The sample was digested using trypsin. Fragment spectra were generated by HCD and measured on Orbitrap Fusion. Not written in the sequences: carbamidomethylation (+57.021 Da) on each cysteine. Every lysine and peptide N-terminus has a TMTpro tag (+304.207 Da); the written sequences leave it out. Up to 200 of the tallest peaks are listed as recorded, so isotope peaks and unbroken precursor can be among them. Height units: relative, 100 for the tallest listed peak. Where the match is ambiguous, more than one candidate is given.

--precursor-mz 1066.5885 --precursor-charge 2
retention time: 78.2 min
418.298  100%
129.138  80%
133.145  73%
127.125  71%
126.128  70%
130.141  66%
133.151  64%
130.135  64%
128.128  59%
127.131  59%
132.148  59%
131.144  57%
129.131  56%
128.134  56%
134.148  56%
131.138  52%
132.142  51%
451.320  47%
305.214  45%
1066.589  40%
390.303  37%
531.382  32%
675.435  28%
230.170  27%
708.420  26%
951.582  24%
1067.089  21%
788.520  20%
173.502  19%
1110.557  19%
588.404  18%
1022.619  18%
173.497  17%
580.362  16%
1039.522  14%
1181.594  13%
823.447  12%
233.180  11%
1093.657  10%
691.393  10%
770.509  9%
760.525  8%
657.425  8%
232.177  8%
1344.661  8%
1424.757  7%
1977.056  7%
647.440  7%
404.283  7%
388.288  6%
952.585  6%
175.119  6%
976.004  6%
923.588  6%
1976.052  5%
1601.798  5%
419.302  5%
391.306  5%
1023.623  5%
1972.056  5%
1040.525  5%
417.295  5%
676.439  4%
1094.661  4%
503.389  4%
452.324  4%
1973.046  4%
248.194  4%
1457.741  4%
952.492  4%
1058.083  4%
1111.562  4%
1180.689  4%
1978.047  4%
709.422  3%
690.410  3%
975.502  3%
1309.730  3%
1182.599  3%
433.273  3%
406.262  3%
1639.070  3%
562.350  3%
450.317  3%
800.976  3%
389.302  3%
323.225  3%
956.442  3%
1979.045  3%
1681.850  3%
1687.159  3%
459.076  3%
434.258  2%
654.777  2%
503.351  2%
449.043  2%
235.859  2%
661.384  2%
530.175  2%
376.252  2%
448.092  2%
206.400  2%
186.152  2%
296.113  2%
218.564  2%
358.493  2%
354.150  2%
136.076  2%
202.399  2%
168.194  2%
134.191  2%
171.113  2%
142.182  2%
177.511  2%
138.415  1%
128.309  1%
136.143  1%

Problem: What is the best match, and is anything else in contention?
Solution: ILGSLYAASEDQEK (very strong)

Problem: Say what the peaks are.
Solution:
mz,ion
126.128,tag reporter
127.125,tag reporter
127.131,tag reporter
128.128,tag reporter
128.134,tag reporter
129.131,tag reporter
129.138,tag reporter
130.135,tag reporter
130.141,tag reporter
131.138,tag reporter
131.144,tag reporter
132.142,tag reporter
132.148,tag reporter
133.145,tag reporter
133.151,tag reporter
134.148,tag reporter
136.076,imm(Y)
171.113,int. LG
305.214,whole tag
390.303,a1
391.306,a1 isotope
418.298,b1
419.302,b1 isotope
451.320,y1
452.324,y1 isotope
503.389,a2
531.382,b2
562.350,y2-H2O
580.362,y2
588.404,b3
647.440,a4
657.425,b4-H2O
675.435,b4
676.439,b4 isotope
690.410,y3-H2O
691.393,y3-NH3
708.420,y3
709.422,y3 isotope
760.525,a5
770.509,b5-H2O
788.520,b5
823.447,y4
923.588,a6
951.582,b6
952.492,y5
952.585,b6 isotope
1022.619,b7
1023.623,b7 isotope
1039.522,y6
1040.525,y6 isotope
1058.083,precursor-NH3^2
1066.589,precursor^2
1067.089,precursor^2 isotope
1093.657,b8
1094.661,b8 isotope
1110.557,y7
1111.562,y7 isotope
1180.689,b9
1181.594,y8
1182.599,y8 isotope
1309.730,b10
1344.661,y9
1424.757,b11
1457.741,y10
1601.798,y12
1681.850,b13

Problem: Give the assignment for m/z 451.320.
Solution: m/z 451.320, ion y1, the last residue (K), charge 1+.

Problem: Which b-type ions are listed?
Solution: b1, b2, b3, b4, b5, b6, b7, b8, b9, b10, b11 and b13.

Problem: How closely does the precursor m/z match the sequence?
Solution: Theoretical m/z = 1066.5902, thus error = -1.6 ppm.

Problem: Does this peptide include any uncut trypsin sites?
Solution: The peptide contains none.